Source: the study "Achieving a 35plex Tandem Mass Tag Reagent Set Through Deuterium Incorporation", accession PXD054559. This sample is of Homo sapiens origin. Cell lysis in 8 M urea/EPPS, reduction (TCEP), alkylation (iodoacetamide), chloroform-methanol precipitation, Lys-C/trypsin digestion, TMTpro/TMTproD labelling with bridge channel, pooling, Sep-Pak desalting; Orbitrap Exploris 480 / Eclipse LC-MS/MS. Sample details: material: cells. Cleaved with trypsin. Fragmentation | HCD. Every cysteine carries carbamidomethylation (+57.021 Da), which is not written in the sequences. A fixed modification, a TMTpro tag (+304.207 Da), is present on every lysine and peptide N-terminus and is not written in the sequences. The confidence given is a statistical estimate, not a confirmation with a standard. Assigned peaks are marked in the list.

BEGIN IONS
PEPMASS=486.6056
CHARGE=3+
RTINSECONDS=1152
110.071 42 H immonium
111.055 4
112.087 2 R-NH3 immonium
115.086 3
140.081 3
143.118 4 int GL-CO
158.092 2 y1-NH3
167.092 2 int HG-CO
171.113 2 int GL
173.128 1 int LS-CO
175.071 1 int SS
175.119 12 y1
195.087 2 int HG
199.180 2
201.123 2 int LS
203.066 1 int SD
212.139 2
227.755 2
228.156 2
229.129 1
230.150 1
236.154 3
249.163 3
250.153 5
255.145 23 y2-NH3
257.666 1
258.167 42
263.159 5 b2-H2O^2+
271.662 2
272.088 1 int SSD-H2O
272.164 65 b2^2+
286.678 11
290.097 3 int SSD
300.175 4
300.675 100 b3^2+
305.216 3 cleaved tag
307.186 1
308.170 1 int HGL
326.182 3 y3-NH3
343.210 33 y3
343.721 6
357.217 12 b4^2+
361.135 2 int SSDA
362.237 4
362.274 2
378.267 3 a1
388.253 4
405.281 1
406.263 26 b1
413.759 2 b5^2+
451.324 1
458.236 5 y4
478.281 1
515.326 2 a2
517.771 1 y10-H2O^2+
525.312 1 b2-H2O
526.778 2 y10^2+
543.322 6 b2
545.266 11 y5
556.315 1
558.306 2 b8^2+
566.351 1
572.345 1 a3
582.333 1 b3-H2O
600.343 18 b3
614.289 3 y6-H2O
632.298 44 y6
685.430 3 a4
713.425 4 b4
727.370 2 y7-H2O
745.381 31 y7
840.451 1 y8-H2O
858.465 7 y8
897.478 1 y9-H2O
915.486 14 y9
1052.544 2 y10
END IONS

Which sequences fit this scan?
THGLLSSDAPR
Conf.: 0.99

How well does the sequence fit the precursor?
The m/z should be 486.6059 in theory, so the error is -0.6 ppm.

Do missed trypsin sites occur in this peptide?
No, none.

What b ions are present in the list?
b1, b2, b3, b4, b5 and b8.